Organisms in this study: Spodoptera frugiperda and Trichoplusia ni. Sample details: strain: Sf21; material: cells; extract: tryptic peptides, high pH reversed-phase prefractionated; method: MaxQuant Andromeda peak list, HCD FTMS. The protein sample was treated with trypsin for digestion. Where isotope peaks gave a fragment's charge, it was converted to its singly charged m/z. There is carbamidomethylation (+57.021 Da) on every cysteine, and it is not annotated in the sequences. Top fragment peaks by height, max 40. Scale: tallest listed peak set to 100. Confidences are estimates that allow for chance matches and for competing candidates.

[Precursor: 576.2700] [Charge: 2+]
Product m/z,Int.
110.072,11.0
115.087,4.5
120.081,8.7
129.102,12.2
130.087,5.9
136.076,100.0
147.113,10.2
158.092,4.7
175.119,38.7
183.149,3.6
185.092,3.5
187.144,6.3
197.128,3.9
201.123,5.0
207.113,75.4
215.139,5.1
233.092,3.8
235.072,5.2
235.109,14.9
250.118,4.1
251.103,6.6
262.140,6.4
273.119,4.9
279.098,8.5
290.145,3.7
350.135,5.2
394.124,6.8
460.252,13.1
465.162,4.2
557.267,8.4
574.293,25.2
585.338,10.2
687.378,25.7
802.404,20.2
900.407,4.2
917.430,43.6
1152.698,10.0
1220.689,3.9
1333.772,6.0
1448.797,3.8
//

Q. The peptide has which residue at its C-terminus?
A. Arginine, i.e. R.

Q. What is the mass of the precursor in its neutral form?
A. Mass (neutral) 1150.525 Da, computed as (m/z − 1.00728) × 2.

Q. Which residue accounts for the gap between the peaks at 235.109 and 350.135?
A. Gap of 115.026 observed, consistent with residue mass 115.027 for aspartate (D).

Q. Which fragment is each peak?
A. [(175.119, "y1 +R"), (290.145, "y2 +D"), (460.252, "y4 +GL"), (574.293, "y5 +N"), (687.378, "y6 +I"), (802.404, "y7 +D"), (917.430, "y8 +D"), (235.109, "b2 +AY"), (350.135, "b3 +D"), (465.162, "b4 +D"), (158.092, "y1-NH3"), (273.119, "y2-NH3"), (557.267, "y5-NH3"), (900.407, "y8-NH3"), (207.113, "a2"), (251.103, "int YD-CO"), (279.098, "int YD"), (394.124, "int YDD"), (136.076, "immonium Y")]

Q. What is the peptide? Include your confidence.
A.
#1 AYDDINGLDR (0.99)

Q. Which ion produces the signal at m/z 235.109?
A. That peak, m/z 235.109, is b2: the first 2 residues (AY), charge 1+.